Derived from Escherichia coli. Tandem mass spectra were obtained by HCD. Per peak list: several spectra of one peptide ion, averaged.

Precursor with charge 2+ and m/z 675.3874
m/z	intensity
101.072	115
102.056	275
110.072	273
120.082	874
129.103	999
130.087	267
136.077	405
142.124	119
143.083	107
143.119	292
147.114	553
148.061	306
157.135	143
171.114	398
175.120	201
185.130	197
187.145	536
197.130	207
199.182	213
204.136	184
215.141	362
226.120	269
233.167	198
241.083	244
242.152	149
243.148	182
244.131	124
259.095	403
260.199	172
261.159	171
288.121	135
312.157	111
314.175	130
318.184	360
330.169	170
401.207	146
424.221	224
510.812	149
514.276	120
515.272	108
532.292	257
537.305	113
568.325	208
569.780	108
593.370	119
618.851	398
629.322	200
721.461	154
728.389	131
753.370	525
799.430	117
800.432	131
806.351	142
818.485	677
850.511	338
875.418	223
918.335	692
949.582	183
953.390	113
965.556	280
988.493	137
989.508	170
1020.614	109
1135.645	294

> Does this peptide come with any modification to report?
No, none.

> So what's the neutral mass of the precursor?
A neutral mass of 1348.760 Da follows from (m/z − 1.00728) × 2.

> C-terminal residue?
That is lysine (K).

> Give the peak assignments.
147.114 = y1, 260.199 = y2, 593.370 = y5, 721.461 = y6, 850.511 = y7, 949.582 = y8, 1020.614 = y9, 510.812 = y9(2+), 1135.645 = y10, 568.325 = y10(2+), 618.851 = y11(2+), 215.141 = b2, 330.169 = b3, 401.207 = b4, 629.322 = b6, 129.103 = y1-18, 130.087 = y1-17, 197.130 = b2-18, 312.157 = b3-18, 187.145 = a2, 288.121 = TDA internal, 102.056 = imm(E), 120.082 = imm(F)

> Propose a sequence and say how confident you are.
1. ITDAVEKFSVIK (prob. 99%)

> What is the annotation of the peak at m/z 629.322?
For m/z 629.322, the assignment is b6: the first 6 residues (ITDAVE), charge 1+.

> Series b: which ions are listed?
b2, b3, b4 and b6.